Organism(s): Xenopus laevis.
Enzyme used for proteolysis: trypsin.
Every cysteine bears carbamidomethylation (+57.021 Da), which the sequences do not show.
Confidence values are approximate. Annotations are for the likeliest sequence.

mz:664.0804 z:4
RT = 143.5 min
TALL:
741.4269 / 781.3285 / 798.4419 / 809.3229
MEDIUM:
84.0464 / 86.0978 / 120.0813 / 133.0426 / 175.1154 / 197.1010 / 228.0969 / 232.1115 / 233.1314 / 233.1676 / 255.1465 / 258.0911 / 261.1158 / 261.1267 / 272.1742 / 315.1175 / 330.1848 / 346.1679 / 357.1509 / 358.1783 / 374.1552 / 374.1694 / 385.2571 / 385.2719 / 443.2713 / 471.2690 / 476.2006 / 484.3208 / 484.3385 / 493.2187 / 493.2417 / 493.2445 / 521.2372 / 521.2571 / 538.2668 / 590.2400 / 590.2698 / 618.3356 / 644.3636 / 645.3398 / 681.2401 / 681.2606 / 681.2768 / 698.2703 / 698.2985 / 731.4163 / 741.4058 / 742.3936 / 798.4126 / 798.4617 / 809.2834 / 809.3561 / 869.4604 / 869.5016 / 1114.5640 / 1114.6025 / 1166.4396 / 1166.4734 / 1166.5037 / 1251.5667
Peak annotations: y1 +R = 175.1154, y2 +P = 272.1742, y3 +L = 385.2571, y4 +V = 484.3208, y5 +C = 644.3636, y6 +P = 741.4058, y7 +G = 798.4419, y8 +A = 869.4604, y11 +SGT = 1114.5640, b3 +RGC = 374.1552, b4 +F = 521.2372, b4 2+ = 261.1158, b5 +C = 681.2606, b6 +Q = 809.3229, b9 +PPY = 1166.4734, y2-NH3 = 255.1465, b2-NH3 = 197.1010, b8-H2O 2+ = 493.2187, a3 = 346.1679, a6 = 781.3285, internal PY-CO = 233.1314, internal PC = 258.0911, internal PY = 261.1267, internal PPY = 358.1783, internal PPYIF = 618.3356, internal PPYIFL = 731.4163, imm Q-NH3 = 84.0464, imm L/I = 86.0978, imm F = 120.0813, imm C(cam) = 133.0426
Best hit: RGCFCQPPYIFLSGTAGPCVLPR [confident]
Theoretical neutral mass: 2652.2763 Da | Matched intensity: 57% | Bonds covered: 14 of 22 | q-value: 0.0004 | Order not fixed by the main ion series: R1-C3, P7-Y9, I10-L12, S13-T15